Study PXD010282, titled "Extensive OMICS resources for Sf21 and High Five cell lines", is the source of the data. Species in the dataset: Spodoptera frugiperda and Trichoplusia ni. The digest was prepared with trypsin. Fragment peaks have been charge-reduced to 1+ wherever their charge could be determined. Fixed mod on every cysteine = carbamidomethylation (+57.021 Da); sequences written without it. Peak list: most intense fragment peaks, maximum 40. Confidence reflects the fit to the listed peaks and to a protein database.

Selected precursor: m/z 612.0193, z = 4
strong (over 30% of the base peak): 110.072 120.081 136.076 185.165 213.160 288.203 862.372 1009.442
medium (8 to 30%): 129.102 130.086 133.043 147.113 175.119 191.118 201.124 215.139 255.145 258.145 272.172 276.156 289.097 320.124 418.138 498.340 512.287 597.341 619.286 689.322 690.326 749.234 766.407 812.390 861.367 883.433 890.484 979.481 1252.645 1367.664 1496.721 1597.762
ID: CQECGNVTEDYAQHLQHVEK 0.99
PTMs: only the fixed ones
Backbone bonds with an ion: 11 of 19
Stretches of unproven order: C1-Q2, C4-N6, Y11-Q13, H14-Q16, H17-V18
Ions assigned: y1 (147.11), y2 (276.16), y4 (512.29), y7 (890.48), y10 (1252.65), y11 (1367.66), y12 (1496.72), y13 (1597.76), b2 (289.10), b3 (418.14), b6 (749.23), y1-H2O (129.10), y1-NH3 (130.09), y2-H2O (258.15), a1 (133.04), immonium H (110.07), immonium Y (136.08)